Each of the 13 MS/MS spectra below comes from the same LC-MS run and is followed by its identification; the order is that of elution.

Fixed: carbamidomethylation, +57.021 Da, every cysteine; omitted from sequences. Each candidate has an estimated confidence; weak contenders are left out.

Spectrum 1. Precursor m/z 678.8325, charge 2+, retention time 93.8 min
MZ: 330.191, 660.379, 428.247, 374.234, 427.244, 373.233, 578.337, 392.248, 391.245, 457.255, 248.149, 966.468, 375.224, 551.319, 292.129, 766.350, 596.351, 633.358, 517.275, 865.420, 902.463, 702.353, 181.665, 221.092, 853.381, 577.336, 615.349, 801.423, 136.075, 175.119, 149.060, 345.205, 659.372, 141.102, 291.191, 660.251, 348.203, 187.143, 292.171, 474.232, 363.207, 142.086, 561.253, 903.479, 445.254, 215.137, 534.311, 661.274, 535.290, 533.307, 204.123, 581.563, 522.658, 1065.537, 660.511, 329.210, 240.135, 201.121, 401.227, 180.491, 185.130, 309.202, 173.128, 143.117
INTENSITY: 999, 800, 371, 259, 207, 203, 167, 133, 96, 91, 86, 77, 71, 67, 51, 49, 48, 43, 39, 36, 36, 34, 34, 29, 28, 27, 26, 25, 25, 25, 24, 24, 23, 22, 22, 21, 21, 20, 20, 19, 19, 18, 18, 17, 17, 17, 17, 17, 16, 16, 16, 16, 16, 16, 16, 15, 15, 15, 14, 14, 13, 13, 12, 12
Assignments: 175.119 -> y1 +R | 766.350 -> y7 | 865.420 -> y8 +V | 966.468 -> y9 +T | 1065.537 -> y10 +V | 221.092 -> b2 +YG | 292.129 -> b3 +A | 702.353 -> y7-CH4SO | 801.423 -> y8-CH4SO | 902.463 -> y9-CH4SO | 474.232 -> b5-H2O | 136.075 -> immonium Y
Call: YGAVTVSTQM[+15.9949]AGR
How sure: 90%
Elemental formula: C56H93N17O20S | From protein: Protein translocase subunit SecA 2 (secA2, P9WGP3) | Protein's organism: Mycobacterium tuberculosis | Measured neutral mass: 1355.650 Da | Residues the ladder does not order: Y1-G2, S7-G12

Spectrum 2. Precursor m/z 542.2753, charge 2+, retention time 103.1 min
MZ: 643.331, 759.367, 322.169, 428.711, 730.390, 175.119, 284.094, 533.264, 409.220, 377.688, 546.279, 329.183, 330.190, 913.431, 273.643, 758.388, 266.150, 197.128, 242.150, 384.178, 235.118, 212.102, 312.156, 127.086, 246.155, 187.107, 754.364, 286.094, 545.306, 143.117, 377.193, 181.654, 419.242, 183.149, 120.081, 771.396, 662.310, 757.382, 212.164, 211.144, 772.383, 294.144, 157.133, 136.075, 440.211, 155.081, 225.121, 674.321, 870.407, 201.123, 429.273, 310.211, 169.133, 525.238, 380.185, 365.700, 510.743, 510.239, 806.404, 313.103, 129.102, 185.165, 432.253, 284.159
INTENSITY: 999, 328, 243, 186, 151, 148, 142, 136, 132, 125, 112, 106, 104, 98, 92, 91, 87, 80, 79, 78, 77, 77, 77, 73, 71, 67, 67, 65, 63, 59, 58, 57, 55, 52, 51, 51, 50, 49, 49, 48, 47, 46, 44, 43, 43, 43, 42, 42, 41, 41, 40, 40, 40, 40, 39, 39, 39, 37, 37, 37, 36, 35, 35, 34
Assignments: 175.119 -> y1 +R | 432.253 -> y4 +TGV | 662.310 -> y6 +DD | 759.367 -> y7 +P | 380.185 -> y7 2+ | 428.711 -> y8 2+ +P | 913.431 -> y9 +G | 143.117 -> a2 | 533.264 -> prec-H2O 2+
Call: GLGPPDDTGVR
How sure: 99%
Elemental formula: C45H74N14O17 | From protein: Anti-sigma-L factor RslA (rslA, P9WJ67) | Protein's organism: Mycobacterium tuberculosis | Measured neutral mass: 1082.536 Da | Residues the ladder does not order: G1-L2, T8-V10

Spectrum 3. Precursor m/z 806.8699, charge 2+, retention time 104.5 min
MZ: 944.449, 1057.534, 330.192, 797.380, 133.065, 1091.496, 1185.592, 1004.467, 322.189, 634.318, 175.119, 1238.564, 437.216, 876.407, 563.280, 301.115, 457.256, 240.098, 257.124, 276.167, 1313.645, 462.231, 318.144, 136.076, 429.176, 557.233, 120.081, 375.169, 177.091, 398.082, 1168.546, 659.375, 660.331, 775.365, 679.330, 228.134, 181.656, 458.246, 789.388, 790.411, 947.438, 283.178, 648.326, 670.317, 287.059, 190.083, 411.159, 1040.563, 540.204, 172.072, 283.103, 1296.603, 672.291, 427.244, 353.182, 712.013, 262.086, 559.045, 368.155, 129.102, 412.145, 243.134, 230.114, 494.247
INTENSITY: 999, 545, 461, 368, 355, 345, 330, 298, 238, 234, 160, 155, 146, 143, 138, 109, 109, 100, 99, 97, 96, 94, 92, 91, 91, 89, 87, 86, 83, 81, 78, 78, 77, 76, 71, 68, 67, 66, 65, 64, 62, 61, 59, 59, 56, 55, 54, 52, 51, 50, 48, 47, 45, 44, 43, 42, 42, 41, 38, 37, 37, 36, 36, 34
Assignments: 175.119 -> y1 +R | 660.331 -> y5 | 775.365 -> y6 +D | 876.407 -> y7 +T | 947.438 -> y8 +A | 1004.467 -> y9 +G | 1091.496 -> y10 +S | 1238.564 -> y11 +F | 228.134 -> b3 +LGG | 375.169 -> b4 +M[+15.9949] | 120.081 -> immonium F
Call: LGGM[+15.9949]FSGATDEQVER
How sure: 99%
Elemental formula: C66H105N19O26S | From protein: Nonaprenyl diphosphate synthase (grcC1, O06428) | Protein's organism: Mycobacterium tuberculosis | Measured neutral mass: 1611.725 Da | Residues the ladder does not order: L1-G3, E11-E14
Probably mixed in: DGQQQIFYATGETR, 2+, precursor 807.38. Ions: 276.167 -> y2 | 301.115 -> b3 | 429.176 -> b4 | 462.231 -> y4 | 557.233 -> b5 | 563.280 -> y5 | 634.318 -> y6 | 670.317 -> b6 | 797.380 -> y7 | 944.449 -> y8 | 1057.534 -> y9 | 1185.592 -> y10 | 1313.645 -> y11

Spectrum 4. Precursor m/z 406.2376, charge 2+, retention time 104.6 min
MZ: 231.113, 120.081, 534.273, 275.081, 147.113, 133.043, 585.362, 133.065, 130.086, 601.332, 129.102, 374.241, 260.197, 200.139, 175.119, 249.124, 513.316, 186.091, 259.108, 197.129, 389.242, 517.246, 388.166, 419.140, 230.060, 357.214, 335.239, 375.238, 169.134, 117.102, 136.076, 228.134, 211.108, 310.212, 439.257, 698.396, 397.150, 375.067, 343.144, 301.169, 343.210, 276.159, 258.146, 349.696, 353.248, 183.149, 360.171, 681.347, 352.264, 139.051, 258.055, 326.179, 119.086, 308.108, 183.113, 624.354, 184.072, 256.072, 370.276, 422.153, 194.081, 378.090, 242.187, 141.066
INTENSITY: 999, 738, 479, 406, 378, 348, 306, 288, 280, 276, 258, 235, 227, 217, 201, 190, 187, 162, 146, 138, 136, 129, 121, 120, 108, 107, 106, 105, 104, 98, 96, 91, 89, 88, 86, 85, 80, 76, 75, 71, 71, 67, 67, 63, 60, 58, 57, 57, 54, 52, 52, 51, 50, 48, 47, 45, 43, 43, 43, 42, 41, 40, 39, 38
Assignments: 175.119 -> y1 +R | 375.238 -> y3 +VT | 601.332 -> y5 +PE | 301.169 -> y5 2+ | 349.696 -> y6 2+ +P | 183.149 -> a2
Call: LPPEVTR
How sure: 90%
Elemental formula: C36H62N10O11 | Measured neutral mass: 810.461 Da | Residues the ladder does not order: P3-E4, V5-T6

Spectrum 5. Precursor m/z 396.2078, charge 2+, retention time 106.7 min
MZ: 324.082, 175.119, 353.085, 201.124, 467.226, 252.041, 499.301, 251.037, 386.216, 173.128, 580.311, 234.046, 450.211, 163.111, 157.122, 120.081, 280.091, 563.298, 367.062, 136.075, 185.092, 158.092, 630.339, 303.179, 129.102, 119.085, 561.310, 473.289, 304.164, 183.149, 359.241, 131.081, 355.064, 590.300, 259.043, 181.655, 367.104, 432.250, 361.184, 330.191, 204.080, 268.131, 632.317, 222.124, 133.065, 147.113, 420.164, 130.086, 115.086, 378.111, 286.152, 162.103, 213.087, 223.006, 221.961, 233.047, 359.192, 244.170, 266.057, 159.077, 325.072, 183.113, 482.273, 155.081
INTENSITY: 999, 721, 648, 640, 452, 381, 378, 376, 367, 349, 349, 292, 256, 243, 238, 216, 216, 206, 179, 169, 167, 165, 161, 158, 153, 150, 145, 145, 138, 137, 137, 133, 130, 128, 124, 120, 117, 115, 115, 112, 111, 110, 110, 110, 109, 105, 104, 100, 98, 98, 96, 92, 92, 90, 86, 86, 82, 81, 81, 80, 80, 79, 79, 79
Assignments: 175.119 -> y1 +R | 303.179 -> y3 +AG | 450.211 -> y4 +M[+15.9949] | 563.298 -> y5 +I | 158.092 -> y1-NH3 | 286.152 -> y3-NH3 | 386.216 -> y4-CH4SO | 499.301 -> y5-CH4SO | 201.124 -> a2
Call: DLIM[+15.9949]AGR
How sure: 95%
Elemental formula: C32H58N10O11S | From protein: Adenylosuccinate lyase (purB, I6XWA1) | Protein's organism: Mycobacterium tuberculosis | Measured neutral mass: 790.401 Da | Residues the ladder does not order: D1-L2, A5-G6

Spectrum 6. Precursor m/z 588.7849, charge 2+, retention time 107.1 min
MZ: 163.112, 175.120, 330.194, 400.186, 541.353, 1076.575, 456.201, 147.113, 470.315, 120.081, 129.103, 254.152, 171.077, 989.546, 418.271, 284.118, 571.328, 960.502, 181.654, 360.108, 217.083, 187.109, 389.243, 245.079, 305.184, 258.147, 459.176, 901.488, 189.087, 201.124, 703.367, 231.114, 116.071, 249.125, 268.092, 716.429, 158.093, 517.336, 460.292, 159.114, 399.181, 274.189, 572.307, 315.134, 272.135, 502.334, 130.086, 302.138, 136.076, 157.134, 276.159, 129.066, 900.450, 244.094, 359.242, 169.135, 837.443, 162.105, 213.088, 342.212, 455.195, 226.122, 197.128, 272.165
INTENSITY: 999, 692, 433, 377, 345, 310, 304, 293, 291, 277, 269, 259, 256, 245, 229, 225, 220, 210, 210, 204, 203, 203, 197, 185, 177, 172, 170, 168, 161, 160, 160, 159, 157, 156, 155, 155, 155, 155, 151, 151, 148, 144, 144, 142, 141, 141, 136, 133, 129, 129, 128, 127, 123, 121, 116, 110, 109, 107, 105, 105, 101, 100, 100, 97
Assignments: 147.113 -> y1 +K | 276.159 -> y2 +E | 389.243 -> y3 +L | 502.334 -> y4 +L | 716.429 -> y6 +DV | 960.502 -> y8 +DE | 217.083 -> b2 +TD | 129.103 -> y1-H2O | 130.086 -> y1-NH3 | 258.147 -> y2-H2O | 189.087 -> a2
Call: TDDEDVLLEK
How sure: 90%
Elemental formula: C49H81N11O22 | From protein: Anthranilate synthase component 1 (trpE, P9WFX3) | Protein's organism: Mycobacterium tuberculosis | Measured neutral mass: 1175.555 Da | Residues the ladder does not order: T1-D2, D3-E4, D5-V6
Probably mixed in: VSDDQIVLSAK, 2+, precursor 587.82. Ions: 187.109 -> b2 | 302.138 -> b3 | 305.184 -> y3 | 418.271 -> y4 | 517.336 -> y5

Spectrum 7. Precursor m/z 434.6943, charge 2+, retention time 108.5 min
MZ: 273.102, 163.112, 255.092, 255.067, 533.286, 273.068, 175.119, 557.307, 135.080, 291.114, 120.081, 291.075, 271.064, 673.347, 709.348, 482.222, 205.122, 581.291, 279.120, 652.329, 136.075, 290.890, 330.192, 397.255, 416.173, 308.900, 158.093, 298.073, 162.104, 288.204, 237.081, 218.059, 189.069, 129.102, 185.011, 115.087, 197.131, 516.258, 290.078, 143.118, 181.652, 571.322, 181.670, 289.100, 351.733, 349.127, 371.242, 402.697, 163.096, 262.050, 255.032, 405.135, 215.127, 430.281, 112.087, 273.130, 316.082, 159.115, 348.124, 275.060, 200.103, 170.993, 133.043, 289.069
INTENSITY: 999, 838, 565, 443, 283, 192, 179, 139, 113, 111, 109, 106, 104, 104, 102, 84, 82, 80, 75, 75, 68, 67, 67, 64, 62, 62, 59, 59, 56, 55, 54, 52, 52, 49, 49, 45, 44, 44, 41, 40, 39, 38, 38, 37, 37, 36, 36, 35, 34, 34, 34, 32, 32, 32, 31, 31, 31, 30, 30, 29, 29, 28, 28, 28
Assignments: 175.119 -> y1 +R | 533.286 -> y4 +PFN | 189.069 -> b2 +MG | 158.093 -> y1-NH3 | 516.258 -> y4-NH3 | 402.697 -> prec-CH4SO 2+ | 112.087 -> immonium R-NH3 | 120.081 -> immonium F
Call: MGM[+15.9949]PFNR
How sure: 85%
Elemental formula: C36H57N11O10S2 | From protein: Succinate dehydrogenase flavoprotein subunit (sdhA, O53370) | Protein's organism: Mycobacterium tuberculosis | Measured neutral mass: 867.374 Da | Residues the ladder does not order: M1-G2, P4-N6

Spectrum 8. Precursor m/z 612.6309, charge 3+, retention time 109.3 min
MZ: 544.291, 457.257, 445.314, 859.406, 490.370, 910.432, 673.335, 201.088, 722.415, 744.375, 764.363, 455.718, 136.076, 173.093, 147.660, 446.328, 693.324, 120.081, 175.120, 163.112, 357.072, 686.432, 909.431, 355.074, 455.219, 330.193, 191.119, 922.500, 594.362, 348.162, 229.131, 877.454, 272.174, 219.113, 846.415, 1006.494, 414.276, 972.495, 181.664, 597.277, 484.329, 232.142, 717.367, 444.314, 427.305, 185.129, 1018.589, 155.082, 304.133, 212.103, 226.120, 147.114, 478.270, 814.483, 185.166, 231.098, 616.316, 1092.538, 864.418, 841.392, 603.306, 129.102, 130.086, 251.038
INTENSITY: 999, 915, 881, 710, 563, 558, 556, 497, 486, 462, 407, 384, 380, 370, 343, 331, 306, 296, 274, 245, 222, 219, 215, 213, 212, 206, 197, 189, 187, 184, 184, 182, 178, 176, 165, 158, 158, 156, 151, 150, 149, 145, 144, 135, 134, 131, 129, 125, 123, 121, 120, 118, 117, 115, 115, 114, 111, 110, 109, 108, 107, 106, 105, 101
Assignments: 175.120 -> y1 +R | 232.142 -> y2 +G | 457.257 -> y4 +PQ | 229.131 -> y4 2+ | 544.291 -> y5 +S | 673.335 -> y6 +E | 744.375 -> y7 +A | 859.406 -> y8 +D | 972.495 -> y9 +L | 864.418 -> b9 | 1092.538 -> b11 +LD | 841.392 -> y8-H2O | 304.133 -> b3-H2O | 616.316 -> b7-H2O | 717.367 -> b8-H2O | 846.415 -> b9-H2O | 136.076 -> immonium Y
Call: YGTALGATELDAESPQGR
How sure: 90%
Elemental formula: C77H122N22O30 | From protein: Phage shock protein A (IM30) (Rv1638A, L7N673) | Protein's organism: Mycobacterium tuberculosis | Measured neutral mass: 1834.871 Da | Residues the ladder does not order: Y1-E9, P15-Q16

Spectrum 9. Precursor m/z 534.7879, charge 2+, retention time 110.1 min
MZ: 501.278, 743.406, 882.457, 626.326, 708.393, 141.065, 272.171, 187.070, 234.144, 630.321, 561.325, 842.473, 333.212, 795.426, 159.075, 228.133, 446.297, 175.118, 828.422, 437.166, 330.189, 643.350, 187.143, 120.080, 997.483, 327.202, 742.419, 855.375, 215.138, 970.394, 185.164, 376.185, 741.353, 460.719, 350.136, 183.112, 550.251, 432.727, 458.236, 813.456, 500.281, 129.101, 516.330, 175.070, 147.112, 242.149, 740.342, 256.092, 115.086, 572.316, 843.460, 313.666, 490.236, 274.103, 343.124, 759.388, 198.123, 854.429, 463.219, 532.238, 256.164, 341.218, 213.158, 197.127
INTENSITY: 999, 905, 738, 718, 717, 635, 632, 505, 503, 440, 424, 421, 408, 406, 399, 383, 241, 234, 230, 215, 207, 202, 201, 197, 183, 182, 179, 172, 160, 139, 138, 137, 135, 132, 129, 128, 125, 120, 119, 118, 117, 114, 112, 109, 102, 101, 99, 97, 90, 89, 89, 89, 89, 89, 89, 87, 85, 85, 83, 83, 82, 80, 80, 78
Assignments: 175.118 -> y1 +R | 458.236 -> y4 +PAD | 626.326 -> y6 +PA | 313.666 -> y6 2+ | 741.353 -> y7 +D | 854.429 -> y8 +I | 215.138 -> b2 +LT | 708.393 -> b7 | 197.127 -> b2-H2O | 187.143 -> a2
Call: LTIDPAPADR
How sure: 99%
Elemental formula: C46H77N13O16 | From protein: Uncharacterized protein Rv2569c (Rv2569c, P9WL93) | Protein's organism: Mycobacterium tuberculosis | Measured neutral mass: 1067.561 Da | Residues the ladder does not order: L1-T2, P5-A6, A8-D9
Probably mixed in: ADSSFDIVSK, 2+, precursor 534.76. Ions: 147.112 -> y1 | 187.070 -> b2 | 234.144 -> y2 | 274.103 -> b3 | 333.212 -> y3 | 446.297 -> y4 | 561.325 -> y5 | 795.426 -> y7 | 882.457 -> y8 | 997.483 -> y9

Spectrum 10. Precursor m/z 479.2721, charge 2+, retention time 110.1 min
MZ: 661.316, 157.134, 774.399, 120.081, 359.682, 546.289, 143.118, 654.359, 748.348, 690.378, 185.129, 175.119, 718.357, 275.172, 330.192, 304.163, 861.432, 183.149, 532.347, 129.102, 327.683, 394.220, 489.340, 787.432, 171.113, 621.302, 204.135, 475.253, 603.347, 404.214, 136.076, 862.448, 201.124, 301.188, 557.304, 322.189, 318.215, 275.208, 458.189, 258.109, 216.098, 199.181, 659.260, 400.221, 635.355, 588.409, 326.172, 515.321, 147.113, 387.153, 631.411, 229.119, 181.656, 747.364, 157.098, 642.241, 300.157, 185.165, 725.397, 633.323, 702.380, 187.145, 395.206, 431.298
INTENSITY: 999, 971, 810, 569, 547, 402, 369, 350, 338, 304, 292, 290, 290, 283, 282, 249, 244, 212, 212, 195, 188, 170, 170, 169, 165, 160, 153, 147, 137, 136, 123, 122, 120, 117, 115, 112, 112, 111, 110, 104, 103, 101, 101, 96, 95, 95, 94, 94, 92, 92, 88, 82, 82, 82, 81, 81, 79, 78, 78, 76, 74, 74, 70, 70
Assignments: 175.119 -> y1 +R | 603.347 -> y5 | 690.378 -> y6 +S | 787.432 -> y7 +P | 394.220 -> y7 2+ | 171.113 -> b2 +GI | 143.118 -> a2
Call: GIPSSEVIR
How sure: 90%
Elemental formula: C41H72N12O14 | From protein: Serine protease (Rv1043c, P96358) | Protein's organism: Mycobacterium tuberculosis | Measured neutral mass: 956.530 Da | Residues the ladder does not order: G1-I2, S5-I8
Probably mixed in: ALIDAAEAGK, 2+, precursor 479.76. Ions: 147.113 -> y1 | 185.129 -> b2 | 204.135 -> y2 | 275.172 -> y3 | 404.214 -> y4 | 475.253 -> y5 | 546.289 -> y6 | 661.316 -> y7 | 774.399 -> y8

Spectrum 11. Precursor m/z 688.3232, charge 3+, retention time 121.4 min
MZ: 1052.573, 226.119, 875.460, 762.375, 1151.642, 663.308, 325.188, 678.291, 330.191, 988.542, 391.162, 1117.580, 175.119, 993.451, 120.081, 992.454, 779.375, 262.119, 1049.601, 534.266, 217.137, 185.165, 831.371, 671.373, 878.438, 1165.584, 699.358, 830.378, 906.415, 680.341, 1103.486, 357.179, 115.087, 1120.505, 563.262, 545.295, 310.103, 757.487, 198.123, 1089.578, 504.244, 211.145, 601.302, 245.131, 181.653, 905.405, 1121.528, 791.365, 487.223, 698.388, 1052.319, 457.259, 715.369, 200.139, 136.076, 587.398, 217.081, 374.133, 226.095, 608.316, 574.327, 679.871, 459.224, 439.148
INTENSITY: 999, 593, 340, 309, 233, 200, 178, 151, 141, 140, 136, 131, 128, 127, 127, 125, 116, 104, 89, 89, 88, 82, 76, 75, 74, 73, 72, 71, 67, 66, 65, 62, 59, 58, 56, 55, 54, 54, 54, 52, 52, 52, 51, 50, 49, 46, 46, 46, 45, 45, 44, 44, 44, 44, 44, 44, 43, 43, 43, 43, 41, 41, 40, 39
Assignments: 175.119 -> y1 +R | 563.262 -> y4 +QME | 678.291 -> y5 +D | 791.365 -> y6 +I | 905.405 -> y7 +N | 992.454 -> y8 +S | 1120.505 -> y9 +Q | 245.131 -> b2 +ML | 601.302 -> b5 +EQV | 830.378 -> b7 +ND | 1103.486 -> y9-NH3 | 217.137 -> a2 | 993.451 -> y8 13C
Call: MLEQVNDIQSNIDQMER
How sure: 90%
Elemental formula: C83H139N25O32S2 | From protein: Siderophore exporter MmpL5 (mmpL5, P9WJV1) | Protein's organism: Mycobacterium tuberculosis | Measured neutral mass: 2061.948 Da | Residues the ladder does not order: M1-L2, E3-V5, N6-D7, Q14-E16

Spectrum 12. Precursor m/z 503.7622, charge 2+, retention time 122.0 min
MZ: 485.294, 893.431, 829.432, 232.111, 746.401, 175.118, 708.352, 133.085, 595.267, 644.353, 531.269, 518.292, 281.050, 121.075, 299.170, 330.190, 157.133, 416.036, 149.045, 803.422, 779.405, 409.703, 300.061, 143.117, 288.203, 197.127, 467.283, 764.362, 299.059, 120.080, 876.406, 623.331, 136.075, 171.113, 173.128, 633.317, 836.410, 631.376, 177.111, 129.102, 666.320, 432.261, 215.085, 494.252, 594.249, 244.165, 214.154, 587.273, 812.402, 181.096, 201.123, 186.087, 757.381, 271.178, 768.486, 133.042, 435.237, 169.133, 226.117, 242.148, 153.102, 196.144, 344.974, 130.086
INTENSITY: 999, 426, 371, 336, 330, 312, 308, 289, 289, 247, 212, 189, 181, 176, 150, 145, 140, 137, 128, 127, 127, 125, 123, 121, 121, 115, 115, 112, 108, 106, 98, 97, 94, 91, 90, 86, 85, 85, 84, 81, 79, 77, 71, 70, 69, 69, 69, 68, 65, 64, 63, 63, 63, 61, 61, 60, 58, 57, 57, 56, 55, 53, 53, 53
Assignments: 175.118 -> y1 +R | 288.203 -> y2 +L | 435.237 -> y3 +M[+15.9949] | 595.267 -> y4 +C | 708.352 -> y5 +L | 836.410 -> y6 +Q | 893.431 -> y7 +G | 171.113 -> b2 +IG | 299.170 -> b3 +Q | 531.269 -> y4-CH4SO | 644.353 -> y5-CH4SO | 829.432 -> y7-CH4SO | 876.406 -> y7-NH3 | 153.102 -> b2-H2O | 143.117 -> a2 | 271.178 -> a3 | 133.042 -> immonium C(cam)
Call: IGQLCM[+15.9949]LR
How sure: 99%
Elemental formula: C41H75N13O12S2 | From protein: dCTP deaminase, dUMP-forming (dcd, P9WP17) | Protein's organism: Mycobacterium tuberculosis | Measured neutral mass: 1005.510 Da | Residues the ladder does not order: none

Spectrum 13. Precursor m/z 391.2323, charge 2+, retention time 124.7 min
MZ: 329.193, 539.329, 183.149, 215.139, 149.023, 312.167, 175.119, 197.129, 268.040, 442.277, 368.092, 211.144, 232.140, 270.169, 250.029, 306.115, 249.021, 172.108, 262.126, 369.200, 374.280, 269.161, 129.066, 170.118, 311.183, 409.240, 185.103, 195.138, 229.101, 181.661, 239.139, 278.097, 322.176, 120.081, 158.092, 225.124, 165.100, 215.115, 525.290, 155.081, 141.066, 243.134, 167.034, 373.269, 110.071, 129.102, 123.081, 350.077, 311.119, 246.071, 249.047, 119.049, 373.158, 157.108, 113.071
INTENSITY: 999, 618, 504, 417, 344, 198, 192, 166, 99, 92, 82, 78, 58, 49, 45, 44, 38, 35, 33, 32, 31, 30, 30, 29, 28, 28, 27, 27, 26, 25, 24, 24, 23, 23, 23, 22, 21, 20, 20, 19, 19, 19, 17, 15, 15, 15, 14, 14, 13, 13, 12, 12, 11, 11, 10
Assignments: 175.119 -> y1 +R | 232.140 -> y2 +G | 329.193 -> y3 +P | 442.277 -> y4 +I | 539.329 -> y5 +P | 270.169 -> y5 2+ | 243.134 -> b2 +EL | 157.108 -> y1-H2O | 158.092 -> y1-NH3 | 215.115 -> y2-NH3 | 311.183 -> y3-H2O | 312.167 -> y3-NH3 | 225.124 -> b2-H2O | 322.176 -> b3-H2O | 215.139 -> a2 | 155.081 -> int PG | 183.149 -> int LP-CO | 211.144 -> int LP
Call: ELPIPGR
How sure: 99%
Elemental formula: C35H60N10O10 | From protein: Glutamate synthase [NADPH] small chain (gltD, P9WN19) | Protein's organism: Mycobacterium tuberculosis | Measured neutral mass: 780.450 Da | Residues the ladder does not order: E1-L2

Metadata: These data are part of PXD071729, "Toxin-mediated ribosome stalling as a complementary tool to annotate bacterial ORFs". Sample: Mycobacterium tuberculosis H37Rv. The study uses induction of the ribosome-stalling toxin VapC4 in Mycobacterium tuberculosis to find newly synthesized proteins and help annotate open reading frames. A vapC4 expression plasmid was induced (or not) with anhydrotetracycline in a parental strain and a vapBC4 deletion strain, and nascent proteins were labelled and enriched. Cleaved with trypsin. Spectrometer: Orbitrap Eclipse.